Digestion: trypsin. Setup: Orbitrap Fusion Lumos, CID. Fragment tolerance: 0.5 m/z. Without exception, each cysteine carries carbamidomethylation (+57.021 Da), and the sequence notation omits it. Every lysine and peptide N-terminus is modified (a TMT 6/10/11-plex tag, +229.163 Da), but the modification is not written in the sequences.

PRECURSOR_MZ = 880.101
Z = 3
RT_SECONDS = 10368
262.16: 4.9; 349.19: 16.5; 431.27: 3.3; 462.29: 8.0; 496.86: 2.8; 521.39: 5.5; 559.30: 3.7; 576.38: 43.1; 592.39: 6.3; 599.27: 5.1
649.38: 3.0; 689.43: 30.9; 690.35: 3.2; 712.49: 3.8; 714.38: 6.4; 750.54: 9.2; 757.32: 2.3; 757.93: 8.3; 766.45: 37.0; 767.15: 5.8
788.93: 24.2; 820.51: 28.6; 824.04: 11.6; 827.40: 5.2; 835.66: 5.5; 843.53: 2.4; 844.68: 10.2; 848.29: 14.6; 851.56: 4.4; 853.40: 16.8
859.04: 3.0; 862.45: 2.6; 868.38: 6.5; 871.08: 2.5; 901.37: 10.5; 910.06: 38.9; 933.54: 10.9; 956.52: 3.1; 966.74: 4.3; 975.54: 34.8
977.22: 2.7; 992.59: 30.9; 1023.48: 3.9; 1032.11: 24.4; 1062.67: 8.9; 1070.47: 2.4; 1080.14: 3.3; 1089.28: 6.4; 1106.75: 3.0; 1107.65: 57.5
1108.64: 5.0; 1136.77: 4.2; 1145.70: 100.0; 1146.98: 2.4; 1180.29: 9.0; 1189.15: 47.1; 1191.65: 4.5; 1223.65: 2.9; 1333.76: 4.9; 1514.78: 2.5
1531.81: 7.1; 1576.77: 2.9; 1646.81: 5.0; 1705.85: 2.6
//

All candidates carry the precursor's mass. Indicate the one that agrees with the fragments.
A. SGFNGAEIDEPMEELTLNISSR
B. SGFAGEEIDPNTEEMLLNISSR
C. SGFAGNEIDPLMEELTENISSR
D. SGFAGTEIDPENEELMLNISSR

Candidate D: SGFAGTEIDPENEELMLNISSR.

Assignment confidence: high
Fragment assignments: 262.16 y(2); 349.19 y(3); 462.29 y(4); 521.39 b(3); 559.30 y(5)-17; 576.38 y(5); 592.39 b(4); 649.38 b(5); 689.43 y(6); 690.35 y(6) 13C; 750.54 b(6); 766.45 y(13)(2+); 788.93 b(13)(2+); 820.51 y(7); 824.04 y(14)(2+); 844.68 b(14)-18(2+); 853.40 b(14)(2+); 901.37 b(15)-18(2+) or b(15)-17(2+); 910.06 b(15)(2+); 933.54 y(8); 975.54 b(16)(2+); 992.59 b(8); 1032.11 b(17)(2+); 1062.67 y(9); 1080.14 b(18)-18(2+); 1089.28 b(18)(2+); 1107.65 b(9); 1108.64 b(9) 13C; 1136.77 b(19)-18(2+); 1145.70 b(19)(2+); 1180.29 b(20)-18(2+); 1189.15 b(20)(2+); 1191.65 y(10); 1223.65 b(21)-18(2+); 1333.76 b(11); 1514.78 y(13)-17; 1531.81 y(13); 1576.77 b(13); 1646.81 y(14); 1705.85 b(14)